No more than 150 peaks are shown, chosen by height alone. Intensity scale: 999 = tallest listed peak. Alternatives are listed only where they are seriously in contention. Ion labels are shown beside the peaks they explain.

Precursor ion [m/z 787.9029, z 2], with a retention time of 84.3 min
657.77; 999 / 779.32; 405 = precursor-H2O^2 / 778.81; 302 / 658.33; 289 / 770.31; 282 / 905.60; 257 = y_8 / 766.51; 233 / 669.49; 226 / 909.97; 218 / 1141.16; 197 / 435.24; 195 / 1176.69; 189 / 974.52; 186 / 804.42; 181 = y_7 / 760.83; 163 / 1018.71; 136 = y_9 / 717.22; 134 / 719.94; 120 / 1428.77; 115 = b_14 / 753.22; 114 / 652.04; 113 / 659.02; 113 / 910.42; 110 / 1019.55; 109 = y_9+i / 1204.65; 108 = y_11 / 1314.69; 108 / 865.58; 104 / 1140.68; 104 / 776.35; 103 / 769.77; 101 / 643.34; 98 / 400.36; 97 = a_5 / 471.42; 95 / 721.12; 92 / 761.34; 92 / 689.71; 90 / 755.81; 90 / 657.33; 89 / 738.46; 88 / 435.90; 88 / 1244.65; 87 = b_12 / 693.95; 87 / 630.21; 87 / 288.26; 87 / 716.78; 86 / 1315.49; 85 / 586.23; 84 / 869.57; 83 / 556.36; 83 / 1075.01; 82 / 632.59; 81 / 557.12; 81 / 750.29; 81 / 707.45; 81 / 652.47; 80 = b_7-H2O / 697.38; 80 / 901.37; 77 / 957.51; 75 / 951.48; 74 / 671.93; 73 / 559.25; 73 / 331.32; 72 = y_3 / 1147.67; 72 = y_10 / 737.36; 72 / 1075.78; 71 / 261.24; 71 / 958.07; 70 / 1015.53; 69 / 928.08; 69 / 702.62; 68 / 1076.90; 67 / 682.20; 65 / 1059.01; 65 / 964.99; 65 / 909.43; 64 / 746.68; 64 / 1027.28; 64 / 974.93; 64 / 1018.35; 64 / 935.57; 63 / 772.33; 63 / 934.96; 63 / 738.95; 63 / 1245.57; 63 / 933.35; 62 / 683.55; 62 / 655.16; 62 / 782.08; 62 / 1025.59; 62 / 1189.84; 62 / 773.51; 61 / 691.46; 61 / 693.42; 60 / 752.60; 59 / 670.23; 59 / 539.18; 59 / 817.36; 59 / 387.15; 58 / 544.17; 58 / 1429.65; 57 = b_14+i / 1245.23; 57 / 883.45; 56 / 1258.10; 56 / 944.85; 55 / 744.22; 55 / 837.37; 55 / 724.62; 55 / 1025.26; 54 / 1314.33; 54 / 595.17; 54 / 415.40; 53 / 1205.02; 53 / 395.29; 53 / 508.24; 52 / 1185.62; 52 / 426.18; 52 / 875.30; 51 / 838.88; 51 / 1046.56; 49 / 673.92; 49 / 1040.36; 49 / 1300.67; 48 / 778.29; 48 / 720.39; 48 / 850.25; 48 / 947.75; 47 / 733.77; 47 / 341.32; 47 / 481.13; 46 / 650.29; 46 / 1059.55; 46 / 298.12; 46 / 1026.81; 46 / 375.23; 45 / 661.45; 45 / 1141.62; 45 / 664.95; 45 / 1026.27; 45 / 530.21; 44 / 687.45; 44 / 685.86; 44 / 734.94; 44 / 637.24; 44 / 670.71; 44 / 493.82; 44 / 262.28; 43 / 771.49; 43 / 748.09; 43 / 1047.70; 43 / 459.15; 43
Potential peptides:
1. LGAEGELTDQMVAIK (99%)
PTMs: none | Chemical formula: C67H115N17O24S | Monoisotopic mass: 1573.8022 Da | Neutral mass: 1573.791 Da

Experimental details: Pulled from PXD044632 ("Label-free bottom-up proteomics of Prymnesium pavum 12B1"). In terms of species, the sample is from Prymnesium parvum. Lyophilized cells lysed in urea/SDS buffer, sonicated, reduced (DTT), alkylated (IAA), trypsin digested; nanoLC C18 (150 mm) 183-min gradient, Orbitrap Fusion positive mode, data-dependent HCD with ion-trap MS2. Conditions of this sample: strain: 12B1; material: lyophilized cell pellet; extract: tryptic peptides (urea/SDS lysate). The proteins were cleaved with trypsin. Precursors were fragmented using CID; instrument: Orbitrap Fusion. Fragments were measured at unit resolution, so match them within 0.5 m/z.